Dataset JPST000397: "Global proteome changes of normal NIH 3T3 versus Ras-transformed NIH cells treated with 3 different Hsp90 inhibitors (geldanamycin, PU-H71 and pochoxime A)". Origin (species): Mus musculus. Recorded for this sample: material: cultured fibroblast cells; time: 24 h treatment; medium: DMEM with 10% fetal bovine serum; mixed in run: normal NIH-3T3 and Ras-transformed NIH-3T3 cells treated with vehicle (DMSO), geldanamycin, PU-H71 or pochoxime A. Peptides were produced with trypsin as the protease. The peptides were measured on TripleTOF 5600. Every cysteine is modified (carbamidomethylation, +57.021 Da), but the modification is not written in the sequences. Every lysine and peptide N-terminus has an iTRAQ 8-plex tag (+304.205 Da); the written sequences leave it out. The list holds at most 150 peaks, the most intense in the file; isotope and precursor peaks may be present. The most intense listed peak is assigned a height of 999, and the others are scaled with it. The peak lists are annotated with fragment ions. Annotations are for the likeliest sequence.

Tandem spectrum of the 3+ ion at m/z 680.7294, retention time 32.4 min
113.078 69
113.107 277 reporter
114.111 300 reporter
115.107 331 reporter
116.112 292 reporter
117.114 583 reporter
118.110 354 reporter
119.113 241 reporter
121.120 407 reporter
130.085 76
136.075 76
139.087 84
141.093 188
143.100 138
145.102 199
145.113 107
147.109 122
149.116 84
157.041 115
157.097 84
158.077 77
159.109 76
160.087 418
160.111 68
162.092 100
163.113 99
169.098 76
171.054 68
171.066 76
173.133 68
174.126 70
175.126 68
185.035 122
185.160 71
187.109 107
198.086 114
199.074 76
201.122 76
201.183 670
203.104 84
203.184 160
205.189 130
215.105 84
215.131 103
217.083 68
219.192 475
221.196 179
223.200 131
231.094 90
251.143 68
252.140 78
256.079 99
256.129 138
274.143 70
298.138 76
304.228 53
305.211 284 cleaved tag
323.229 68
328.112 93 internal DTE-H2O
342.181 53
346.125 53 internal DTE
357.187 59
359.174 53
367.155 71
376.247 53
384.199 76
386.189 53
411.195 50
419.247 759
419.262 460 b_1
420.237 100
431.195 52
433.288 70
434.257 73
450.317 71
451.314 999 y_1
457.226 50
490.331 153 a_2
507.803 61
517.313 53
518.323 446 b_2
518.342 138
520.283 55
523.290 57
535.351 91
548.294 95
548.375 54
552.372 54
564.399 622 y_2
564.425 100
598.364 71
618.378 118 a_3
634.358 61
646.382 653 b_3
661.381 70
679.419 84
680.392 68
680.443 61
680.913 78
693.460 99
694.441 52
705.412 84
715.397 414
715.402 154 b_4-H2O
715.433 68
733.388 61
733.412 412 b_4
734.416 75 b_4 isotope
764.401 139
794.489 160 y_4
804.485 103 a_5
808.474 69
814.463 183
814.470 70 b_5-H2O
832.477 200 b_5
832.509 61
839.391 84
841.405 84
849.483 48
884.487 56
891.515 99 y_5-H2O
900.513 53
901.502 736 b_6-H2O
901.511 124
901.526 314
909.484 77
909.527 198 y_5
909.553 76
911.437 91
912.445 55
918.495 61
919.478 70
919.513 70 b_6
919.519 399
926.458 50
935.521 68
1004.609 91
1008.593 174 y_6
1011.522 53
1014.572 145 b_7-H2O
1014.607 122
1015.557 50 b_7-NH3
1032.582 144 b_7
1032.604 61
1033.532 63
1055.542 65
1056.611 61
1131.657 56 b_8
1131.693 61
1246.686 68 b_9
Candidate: NVQSVSIVDTELK 99%
Formula: C75[13C]14H154N22[15N]2O29; Monoisotopic mass: 2039.1724 Da; Error: -2.9 ppm; Intensity explained: 44%; Cleavages seen: 11 of 12; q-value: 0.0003; From protein: Pachytene checkpoint protein 2 homolog (Trip13, Q3UA06); Protein's organism: Mus musculus